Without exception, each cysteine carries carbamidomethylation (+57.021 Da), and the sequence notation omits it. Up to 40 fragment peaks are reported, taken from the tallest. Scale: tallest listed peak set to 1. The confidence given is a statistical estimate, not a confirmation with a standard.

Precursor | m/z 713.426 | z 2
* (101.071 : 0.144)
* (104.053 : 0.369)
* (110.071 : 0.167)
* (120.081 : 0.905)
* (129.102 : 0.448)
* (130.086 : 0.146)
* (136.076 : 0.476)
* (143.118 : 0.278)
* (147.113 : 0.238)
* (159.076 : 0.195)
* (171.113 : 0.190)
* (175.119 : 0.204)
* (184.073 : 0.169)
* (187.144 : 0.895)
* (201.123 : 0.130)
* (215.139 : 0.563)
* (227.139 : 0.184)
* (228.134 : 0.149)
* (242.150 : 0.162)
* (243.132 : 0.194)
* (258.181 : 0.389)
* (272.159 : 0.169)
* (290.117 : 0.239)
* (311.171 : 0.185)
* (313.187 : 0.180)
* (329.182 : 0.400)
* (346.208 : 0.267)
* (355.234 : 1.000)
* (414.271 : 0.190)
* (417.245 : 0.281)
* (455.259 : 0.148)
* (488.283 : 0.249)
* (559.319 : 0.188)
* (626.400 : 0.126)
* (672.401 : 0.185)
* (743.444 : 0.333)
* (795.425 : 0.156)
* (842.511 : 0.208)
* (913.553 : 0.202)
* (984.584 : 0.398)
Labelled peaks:
- y1-H2O, 129.102
- y1-NH3, 130.086
- y1, 147.113
- b2, 159.076
- y2-NH3, 201.123
- internal-GLG, 228.134
- internal-GIA, 242.150
- b3, 272.159
- b4-H2O, 311.171
- internal-GIAA, 313.187
- b4, 329.182
- y4, 346.208
- internal-LGIA, 355.234
- y5, 417.245
- y6, 488.283
- y7, 559.319
- y8, 672.401
- y9, 743.444
- y10, 842.511
- y11, 913.553
- y12, 984.584
Possible sequences:
1. TGLGIAAVALAAAGAAK (confidence 99%)
Monoisotopic mass: 1424.8351 Da | Explained intensity: 49% | Bond coverage: 13 of 16 | Residues the ladder does not order: T1-G2, G14-A16

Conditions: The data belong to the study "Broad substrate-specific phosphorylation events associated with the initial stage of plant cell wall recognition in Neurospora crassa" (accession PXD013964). The biological material was derived from Neurospora crassa. The sample: strain: FGSC 2489; genotype: wild type; medium: Vogel's salts, pre-grown on 2% sucrose; treatment: glucomannodextrins; dose: 2 mM; time: 2 minute. Digestion: trypsin. For these measurements the instrument was Q Exactive.